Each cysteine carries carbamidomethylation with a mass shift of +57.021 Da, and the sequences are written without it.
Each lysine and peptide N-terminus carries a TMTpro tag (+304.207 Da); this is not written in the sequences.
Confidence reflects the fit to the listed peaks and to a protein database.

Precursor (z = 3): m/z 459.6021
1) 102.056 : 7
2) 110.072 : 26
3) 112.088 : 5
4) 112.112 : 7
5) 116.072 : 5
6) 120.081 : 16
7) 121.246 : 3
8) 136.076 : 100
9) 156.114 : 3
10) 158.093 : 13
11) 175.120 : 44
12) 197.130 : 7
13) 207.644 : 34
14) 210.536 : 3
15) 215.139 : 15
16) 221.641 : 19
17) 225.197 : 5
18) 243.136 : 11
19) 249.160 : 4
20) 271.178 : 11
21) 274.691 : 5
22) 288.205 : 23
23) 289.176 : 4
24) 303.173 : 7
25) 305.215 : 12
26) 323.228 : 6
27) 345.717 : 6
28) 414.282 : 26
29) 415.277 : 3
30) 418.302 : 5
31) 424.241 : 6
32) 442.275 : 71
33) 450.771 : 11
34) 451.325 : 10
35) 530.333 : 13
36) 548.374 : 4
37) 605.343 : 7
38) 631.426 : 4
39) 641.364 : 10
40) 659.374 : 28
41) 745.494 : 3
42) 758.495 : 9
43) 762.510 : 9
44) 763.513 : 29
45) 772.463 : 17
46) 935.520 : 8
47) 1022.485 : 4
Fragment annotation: 102.056 imm. E | 110.072 imm. H | 112.088 imm. R-NH3 | 136.076 imm. Y | 158.093 y1-NH3+ | 175.120 y1+ | 215.139 int. LE-CO | 221.641 b1++ | 243.136 int. LE | 271.178 y2-NH3+ | 288.205 y2+ | 303.173 b2++ | 305.215 whole tag | 414.282 a1+ | 424.241 b4++ | 442.275 b1+ | 530.333 y4+ | 605.343 b2+ | 641.364 y5-H2O+ | 659.374 y5+ | 772.463 y6+ | 935.520 y7+
Peptide: HYLEIELR
Estimated confidence: 0.99
Modifications: only the fixed ones
Chemical formula: C57[13C]7H102N14[15N]2O17
Theoretical neutral mass: 1375.7784 Da
Precursor mass error: +4.4 ppm
Matched intensity: 71%
Source protein: Brain-enriched guanylate kinase-associated protein (Begain, Q68EF6)
Organism: Mus musculus
Neutral mass: 1375.784 Da

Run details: Sample organism: Mus musculus. Conditions of this sample: material: medial prefrontal cortex. Enzyme used for proteolysis: trypsin. Source instrument: Orbitrap Fusion Lumos.